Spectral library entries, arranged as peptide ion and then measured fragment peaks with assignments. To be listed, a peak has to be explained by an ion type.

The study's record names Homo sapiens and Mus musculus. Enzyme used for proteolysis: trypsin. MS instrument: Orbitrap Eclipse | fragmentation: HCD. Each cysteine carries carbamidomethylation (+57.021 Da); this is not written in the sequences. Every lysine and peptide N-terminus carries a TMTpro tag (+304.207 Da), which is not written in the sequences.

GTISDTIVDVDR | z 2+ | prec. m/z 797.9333
158.0923 10 y1-NH3+
175.1189 91 y1+
273.1194 17 y2-NH3+
305.2145 27 tag ion
362.2359 8 b1+
389.2146 100 y3+
463.2838 13 b2+
487.2152 8 y4-NH3+
504.2412 10 y4+
548.3728 8 a3+
576.3680 14 b3+
603.3097 7 y5+
663.4001 7 b4+
716.3934 10 y6+
778.4261 24 b5+
817.4408 76 y7+
861.4637 12 b6-H2O+
879.4739 23 b6+
992.5566 8 b7+
1019.5016 11 y9+
1206.6532 8 b9+
Certainty: confident, 99%